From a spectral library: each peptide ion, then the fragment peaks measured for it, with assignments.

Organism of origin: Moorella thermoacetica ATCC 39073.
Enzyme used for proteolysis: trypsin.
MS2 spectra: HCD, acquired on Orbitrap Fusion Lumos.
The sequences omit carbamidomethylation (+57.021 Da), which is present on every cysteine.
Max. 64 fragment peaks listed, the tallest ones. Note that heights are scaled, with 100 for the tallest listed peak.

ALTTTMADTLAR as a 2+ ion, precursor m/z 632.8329
110.070[7.6]
113.071[21.3]
120.081[12.0]
129.101[8.4]
130.085[8.6]
136.076[16.9]
143.118[9.7]
147.112[6.5]
157.096[8.7]
157.134[65.6] a2
159.077[12.9] internal AD-CO
161.074[17.3]
175.104[6.4]
175.121[25.8] y1
178.237[10.6]
178.257[11.8]
185.092[20.0] internal TT-H2O
185.129[39.0] b2
187.071[7.4] internal AD
189.068[6.3]
189.086[14.1] internal DT-CO
201.123[9.8]
203.102[7.4] internal TT
215.139[7.4] internal LT
217.081[19.2] internal DT
242.148[7.3]
246.155[12.1] y2
268.164[11.2] b3-H2O
286.138[10.5]
286.175[12.9] b3
302.098[11.8]
304.094[9.1]
318.110[6.9] internal MAD
345.138[8.3]
345.223[6.9]
351.200[7.5]
369.213[12.6] b4-H2O
460.289[37.2] y4
470.261[6.4] b5-H2O
472.240[12.7]
473.286[14.9]
509.755[11.1]
522.760[27.1]
572.353[23.0]
575.314[26.4] y5
612.382[6.3]
614.819[8.5]
623.821[8.5] p-H2O^2+
636.338[15.4]
646.352[83.4] y6
676.277[9.4]
703.396[21.8]
774.431[28.7]
777.392[100.0] y7
794.433[7.2]
878.440[97.1] y8
889.457[44.8]
921.451[66.8]
960.492[9.9]
961.490[10.9]
979.487[69.6] y9
1044.516[10.8]
1075.520[33.4]
1080.536[78.3] y10
Confidence: 0.99

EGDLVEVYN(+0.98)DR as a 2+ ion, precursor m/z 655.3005
110.071[6.3]
120.081[9.3]
129.102[10.6]
136.076[10.0] imm Y
147.113[13.2]
149.074[6.4]
173.129[14.7]
175.119[31.2] y1
178.250[19.0]
183.149[6.9]
185.129[7.5]
185.165[6.0]
201.123[15.6]
208.108[13.7]
215.139[7.1]
229.117[8.5]
260.106[14.0]
262.139[24.0]
267.150[21.0]
284.088[21.0] b3-H2O
290.146[28.4] y2
294.181[10.7]
295.145[34.9]
302.098[28.0] b3
356.147[5.9]
361.208[23.8]
369.177[25.9]
375.236[13.3]
387.188[10.2] a4
394.215[7.9]
397.170[16.0] b4-H2O
415.184[10.6] b4
450.236[7.1]
468.248[7.7]
508.275[9.4]
509.244[7.4]
547.285[13.7]
568.237[26.9] y4
645.376[35.4]
645.876[53.5]
667.306[37.9] y5
710.349[25.6]
778.337[14.4] y6-H2O
783.483[7.4]
784.475[13.7]
796.348[100.0] y6
821.377[7.3]
839.389[15.9]
841.505[9.5]
842.494[6.0]
895.416[59.9] y7
897.522[11.6]
898.520[24.7]
907.499[5.7]
908.500[6.7]
949.467[8.4]
950.469[12.1]
969.560[9.5]
1008.511[11.0]
1049.539[16.4]
1082.643[12.3]
1108.501[16.0]
1195.519[20.7]
1223.519[7.2]
Confidence: 0.98

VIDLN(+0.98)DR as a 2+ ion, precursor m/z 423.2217
120.081[9.5]
129.103[14.4]
130.087[3.8]
131.082[4.7]
136.076[5.5]
141.066[3.4]
143.119[3.6]
147.113[8.4]
154.097[5.5]
157.097[5.5]
158.092[6.2] y1-NH3
159.077[3.4]
175.119[49.2] y1
178.241[3.5]
182.093[3.3]
183.113[3.3]
185.165[77.2] a2
188.074[3.3]
197.129[4.9]
198.087[6.9]
201.124[7.4] internal ID-CO
213.160[12.0] b2
215.139[30.3]
223.108[4.1]
229.116[4.4] internal ID
233.095[6.4]
243.134[15.6]
260.197[6.7]
263.138[4.3]
271.176[3.7]
273.119[5.5] y2-NH3
290.146[100.0] y2
327.167[4.4]
328.188[4.5] b3
341.183[3.3]
345.177[4.0]
345.225[7.7]
379.719[5.7]
388.147[8.2] y3-NH3
405.173[22.3] y3
418.267[4.9]
431.235[4.7]
442.281[3.3]
458.311[10.0]
505.299[18.5]
518.257[37.4] y4
529.347[9.7]
530.349[19.6]
531.350[23.6]
532.342[5.2]
556.320[4.3]
584.317[5.0]
586.365[15.2]
604.367[36.2]
633.282[50.0] y5
660.376[5.1]
661.378[11.6]
665.363[5.5]
686.439[5.7]
687.443[17.0]
715.405[14.9]
732.396[3.7]
733.410[18.3]
746.370[11.8] y6
Confidence: 0.99